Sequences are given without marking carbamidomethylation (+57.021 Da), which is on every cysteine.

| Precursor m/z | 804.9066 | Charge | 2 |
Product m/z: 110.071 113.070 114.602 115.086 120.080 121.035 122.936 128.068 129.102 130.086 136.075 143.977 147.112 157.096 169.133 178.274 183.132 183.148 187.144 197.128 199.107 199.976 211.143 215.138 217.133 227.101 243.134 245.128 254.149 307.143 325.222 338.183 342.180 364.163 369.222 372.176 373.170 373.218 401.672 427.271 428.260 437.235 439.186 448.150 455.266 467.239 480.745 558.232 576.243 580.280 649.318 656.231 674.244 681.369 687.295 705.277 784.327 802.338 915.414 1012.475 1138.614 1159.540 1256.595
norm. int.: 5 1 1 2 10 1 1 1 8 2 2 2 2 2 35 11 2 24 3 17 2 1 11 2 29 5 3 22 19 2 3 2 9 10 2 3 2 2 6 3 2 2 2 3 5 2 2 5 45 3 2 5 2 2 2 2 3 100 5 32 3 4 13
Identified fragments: 147.112 -> y1 +K, 307.143 -> y2 +C, 364.163 -> y3 +G, 576.243 -> y5 +PD, 802.338 -> y7 +PE, 401.672 -> y7^2, 915.414 -> y8 +I, 1012.475 -> y9 +P, 1159.540 -> y10 +F, 580.280 -> y10^2, 1256.595 -> y11 +P, 157.096 -> b2 +GV, 254.149 -> b3 +P, 130.086 -> y1-NH3, 558.232 -> y5-H2O, 784.327 -> y7-H2O, 129.102 -> a2, 169.133 -> int. VP-CO, 183.148 -> int. PI-CO, 197.128 -> int. VP, 199.107 -> int. PE-CO, 211.143 -> int. PI, 217.133 -> int. PF-CO, 227.101 -> int. PE, 245.128 -> int. PF, 342.180 -> int. PFP, 437.235 -> int. PIPE, 455.266 -> int. PFPI, 649.318 -> int. PIPEPD, 656.231 -> int. PEPDGC, 120.080 -> imm(F)
Leading candidate: GVPVPFPIPEPDGCK [very high, 99%]
PTMs: only the fixed ones
Monoisotopic mass: 1607.8018 Da
Share of listed intensity explained: 85%
Backbone bonds with an ion: 11 of 14
Protein: NPC intracellular cholesterol transporter 2 (NPC2, P61916)
Species: Homo sapiens
Observed mass: 1607.799 Da
Cleavage: one end was not made by the enzyme
Residues whose order the peaks leave open: G1-V2, P9-E10, P11-D12

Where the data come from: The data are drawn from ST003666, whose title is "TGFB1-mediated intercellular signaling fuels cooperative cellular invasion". The origin of the sample is Homo sapiens. Recorded for this sample: material: conditioned medium; strain: follower subpopulation. The proteins underwent trypsin digestion. Setup: Thermo Orbitrap Fusion Lumos Tribrid, HCD.